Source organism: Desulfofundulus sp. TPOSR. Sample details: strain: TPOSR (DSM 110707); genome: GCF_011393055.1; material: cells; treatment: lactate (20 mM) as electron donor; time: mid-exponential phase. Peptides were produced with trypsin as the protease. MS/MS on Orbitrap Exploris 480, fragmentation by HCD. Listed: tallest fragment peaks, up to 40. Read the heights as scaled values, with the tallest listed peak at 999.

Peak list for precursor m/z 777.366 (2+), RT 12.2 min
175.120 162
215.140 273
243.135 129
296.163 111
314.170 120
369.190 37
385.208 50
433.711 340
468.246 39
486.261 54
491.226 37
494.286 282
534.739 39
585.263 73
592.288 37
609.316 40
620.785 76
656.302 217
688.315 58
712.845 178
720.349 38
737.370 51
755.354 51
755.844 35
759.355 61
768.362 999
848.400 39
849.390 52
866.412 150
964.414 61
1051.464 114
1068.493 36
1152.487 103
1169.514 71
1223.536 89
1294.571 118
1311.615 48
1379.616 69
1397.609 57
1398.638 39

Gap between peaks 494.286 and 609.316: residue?
Taking the difference yields 115.030, in agreement with aspartate (D), residue mass 115.027.

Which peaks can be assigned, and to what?
175.12 y1 | 494.29 y3 | 609.32 y4 | 737.37 y5 | 866.41 y6 | 433.71 y6^2+ | 491.23 y7^2+ | 534.74 y8^2+ | 1169.51 y9 | 585.26 y9^2+ | 620.79 y10^2+ | 1311.62 y11 | 656.30 y11^2+ | 712.85 y12^2+ | 243.14 b2 | 314.17 b3 | 385.21 b4 | 486.26 b5 | 688.32 b7 | 1379.62 b12 | 592.29 y4-NH3 | 720.35 y5-NH3 | 848.40 y6-H2O | 849.39 y6-NH3 | 964.41 y7-NH3 | 1051.46 y8-NH3 | 1152.49 y9-NH3 | 1223.54 y10-NH3 | 1294.57 y11-NH3 | 296.16 b3-H2O | 468.25 b5-H2O | 215.14 a2 | 768.36 p-H2O^2+

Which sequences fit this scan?
EIAATSDEQDYRR
Reliability: 99%
Close rivals: nothing close

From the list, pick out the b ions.
b2, b3, b4, b5, b7 and b12.

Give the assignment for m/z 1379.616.
The peak at m/z 1379.616 comes from b12, that is, the first 12 residues (EIAATSDEQDYR), charge 1+.

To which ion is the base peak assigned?
The peak at m/z 768.362 is the ion p-H2O^2+, which here means the whole peptide after loss of water.

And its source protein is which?
DUF1640 domain-containing protein (GFC01_01410, A0A6N7IMW1, Desulfofundulus thermobenzoicus), residues 7 to 19.